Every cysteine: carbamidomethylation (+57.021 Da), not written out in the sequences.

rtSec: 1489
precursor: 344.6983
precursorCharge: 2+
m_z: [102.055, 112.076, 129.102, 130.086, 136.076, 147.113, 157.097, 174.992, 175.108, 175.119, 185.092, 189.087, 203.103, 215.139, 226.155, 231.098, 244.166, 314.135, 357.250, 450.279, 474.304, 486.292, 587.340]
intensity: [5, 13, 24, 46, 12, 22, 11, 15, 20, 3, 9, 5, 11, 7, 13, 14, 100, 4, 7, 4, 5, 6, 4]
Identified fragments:
587.340  y6
215.139  b2
Possible identities: {"TIASTPV": "90%"}
Theoretical neutral mass: 687.3803 Da | Matched intensity: 3% | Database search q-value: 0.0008 | Precursor neutral mass: 687.382 Da | Residues the ladder does not order: A3-V7

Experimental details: The sample comes from Equus caballus. The sample: material: synovial fluid; extract: ProteoMiner depleted. Proteins were cut into peptides with trypsin. Instrument used: Q Exactive.